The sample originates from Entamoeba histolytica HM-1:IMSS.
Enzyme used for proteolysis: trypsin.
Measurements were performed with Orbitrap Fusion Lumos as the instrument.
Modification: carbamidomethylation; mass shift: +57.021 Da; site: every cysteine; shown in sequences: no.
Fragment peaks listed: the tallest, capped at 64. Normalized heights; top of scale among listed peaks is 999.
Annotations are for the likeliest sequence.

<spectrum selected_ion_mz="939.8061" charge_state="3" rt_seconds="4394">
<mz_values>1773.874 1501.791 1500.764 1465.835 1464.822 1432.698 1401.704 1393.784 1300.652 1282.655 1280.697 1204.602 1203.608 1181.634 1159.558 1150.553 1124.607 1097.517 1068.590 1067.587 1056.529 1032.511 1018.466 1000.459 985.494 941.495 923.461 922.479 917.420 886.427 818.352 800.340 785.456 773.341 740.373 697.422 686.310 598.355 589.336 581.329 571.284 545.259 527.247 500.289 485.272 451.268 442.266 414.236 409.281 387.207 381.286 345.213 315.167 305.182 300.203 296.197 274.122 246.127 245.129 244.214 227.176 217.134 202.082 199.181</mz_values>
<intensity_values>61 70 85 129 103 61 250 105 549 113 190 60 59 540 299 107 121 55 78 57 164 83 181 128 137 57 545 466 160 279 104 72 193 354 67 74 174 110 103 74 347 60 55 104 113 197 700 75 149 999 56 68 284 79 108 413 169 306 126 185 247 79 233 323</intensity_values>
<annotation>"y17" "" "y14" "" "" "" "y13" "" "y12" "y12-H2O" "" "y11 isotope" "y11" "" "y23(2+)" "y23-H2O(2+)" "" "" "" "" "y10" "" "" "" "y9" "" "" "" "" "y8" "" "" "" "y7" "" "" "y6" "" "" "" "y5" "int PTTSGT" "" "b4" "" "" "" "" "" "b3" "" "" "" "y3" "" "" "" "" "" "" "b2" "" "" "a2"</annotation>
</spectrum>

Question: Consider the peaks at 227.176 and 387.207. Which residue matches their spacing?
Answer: Here the gap is 160.031, a match for cysteine (C) with carbamidomethylation with its residue mass of 160.031.

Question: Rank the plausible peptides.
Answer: LICIPTTSGTGSEVTPFAVISDHETGK - very strong

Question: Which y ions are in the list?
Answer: y3, y5, y6, y7, y8, y9, y10, y11, y12, y13, y14, y17 and y23.

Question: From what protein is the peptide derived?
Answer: Aldehyde-alcohol dehydrogenase 2 (ADH2, Q24803), residues 602 to 628 (other genes whose proteins hold it: 2).